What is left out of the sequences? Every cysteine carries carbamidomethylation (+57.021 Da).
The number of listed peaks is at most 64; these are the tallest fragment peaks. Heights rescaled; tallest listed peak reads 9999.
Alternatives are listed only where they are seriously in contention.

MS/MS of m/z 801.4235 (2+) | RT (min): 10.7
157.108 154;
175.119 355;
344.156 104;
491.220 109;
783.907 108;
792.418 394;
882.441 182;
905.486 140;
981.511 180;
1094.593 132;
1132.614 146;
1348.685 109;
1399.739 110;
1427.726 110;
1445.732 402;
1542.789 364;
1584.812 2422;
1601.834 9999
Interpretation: RPSENLGQVLFGER (99%)
Modifications: none; Chemical formula: C69H112N22O22; Monoisotopic mass: 1600.8322 Da; Precursor error: +0.2 ppm; Share of listed intensity explained: 81%; Neutral mass: 1600.832 Da; Order not shown by the fragments: S3-E4, N5-L6, G7-Q8, F11-E13
Assignments:
157.108 154 "y1-H2O";
175.119 355 "y1";
344.156 104 "y3-NH3";
491.220 109 "y4-NH3";
783.907 108 "?";
792.418 394 "parent-H2O++";
882.441 182 "b8";
905.486 140 "y8";
981.511 180 "b9";
1094.593 132 "b10";
1132.614 146 "y10";
1348.685 109 "y12";
1399.739 110 "a13";
1427.726 110 "b13";
1445.732 402 "y13";
1542.789 364 "?";
1584.812 2422 "?";
1601.834 9999 "parent"

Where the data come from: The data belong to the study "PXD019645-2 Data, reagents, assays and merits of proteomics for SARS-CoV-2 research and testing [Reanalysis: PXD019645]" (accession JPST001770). The proteins had been digested by trypsin. These spectra were measured on Orbitrap Fusion Lumos.